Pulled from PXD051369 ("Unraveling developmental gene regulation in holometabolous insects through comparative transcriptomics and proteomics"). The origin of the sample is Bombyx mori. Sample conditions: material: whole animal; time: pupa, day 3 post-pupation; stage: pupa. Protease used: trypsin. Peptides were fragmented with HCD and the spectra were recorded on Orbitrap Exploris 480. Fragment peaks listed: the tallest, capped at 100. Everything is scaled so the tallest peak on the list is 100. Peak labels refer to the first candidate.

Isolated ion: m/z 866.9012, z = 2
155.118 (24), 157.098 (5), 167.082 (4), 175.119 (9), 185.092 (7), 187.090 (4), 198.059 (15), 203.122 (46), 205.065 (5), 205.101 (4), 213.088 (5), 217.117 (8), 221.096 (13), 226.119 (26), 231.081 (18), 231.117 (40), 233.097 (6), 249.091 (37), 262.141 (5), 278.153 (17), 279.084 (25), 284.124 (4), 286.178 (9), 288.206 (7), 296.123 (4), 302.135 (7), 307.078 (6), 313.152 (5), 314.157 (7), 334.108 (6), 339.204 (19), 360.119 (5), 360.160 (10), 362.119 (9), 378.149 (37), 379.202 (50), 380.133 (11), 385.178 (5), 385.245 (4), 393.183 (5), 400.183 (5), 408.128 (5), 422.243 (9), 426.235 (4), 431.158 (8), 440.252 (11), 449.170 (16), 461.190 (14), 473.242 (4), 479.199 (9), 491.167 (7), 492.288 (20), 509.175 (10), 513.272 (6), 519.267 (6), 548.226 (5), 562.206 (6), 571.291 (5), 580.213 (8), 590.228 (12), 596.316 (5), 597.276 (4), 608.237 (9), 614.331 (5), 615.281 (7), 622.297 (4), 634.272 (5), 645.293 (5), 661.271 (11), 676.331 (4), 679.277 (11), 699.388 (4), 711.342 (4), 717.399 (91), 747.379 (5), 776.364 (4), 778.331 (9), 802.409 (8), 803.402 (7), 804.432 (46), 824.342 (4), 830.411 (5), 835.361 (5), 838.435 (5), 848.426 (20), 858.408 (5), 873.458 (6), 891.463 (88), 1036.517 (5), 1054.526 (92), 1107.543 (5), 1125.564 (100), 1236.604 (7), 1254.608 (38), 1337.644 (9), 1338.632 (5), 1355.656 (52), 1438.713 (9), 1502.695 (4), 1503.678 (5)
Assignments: [(157.098, "internal SP-28"), (167.082, "internal SP-18"), (185.092, "internal SP"), (203.122, "a2"), (205.101, "internal TM-28"), (221.096, "internal M(ox)T-28"), (226.119, "internal PQ"), (231.081, "internal M(ox)T-18"), (231.117, "b2"), (233.097, "internal TM"), (249.091, "internal M(ox)T"), (278.153, "y2"), (279.084, "internal MM(ox)"), (284.124, "internal TEA-18"), (302.135, "internal TEA"), (313.152, "internal SPQ"), (314.157, "b3-64"), (339.204, "internal PQI"), (362.119, "internal MM(ox)T-18"), (378.149, "b3"), (379.202, "y3"), (380.133, "internal MM(ox)T"), (400.183, "internal SSPQ"), (426.235, "internal SPQI"), (440.252, "internal PQIT"), (449.170, "internal M(ox)TEA"), (461.190, "b4-18"), (479.199, "b4"), (492.288, "y4"), (509.175, "internal MM(ox)TE"), (571.291, "internal PQITM"), (590.228, "b5-18"), (615.281, "b6-64"), (661.271, "b6-18"), (679.277, "b6"), (699.388, "y6-18"), (717.399, "y6"), (804.432, "y7"), (873.458, "y8-18"), (891.463, "y8"), (1036.517, "y9-18"), (1054.526, "y9"), (1125.564, "y10"), (1236.604, "y11-18"), (1254.608, "y11"), (1337.644, "y12-18"), (1338.632, "y12-17"), (1355.656, "y12"), (1502.695, "y13")]
Proposed sequence: VMM(ox)TEAYSSPQITMK - 99%
Calculated mass: 1731.7882 Da
Precursor error: -0.2 ppm
Organism: Bombyx mori
Stretches of unproven order: V1-M2, P10-Q11, M14-K15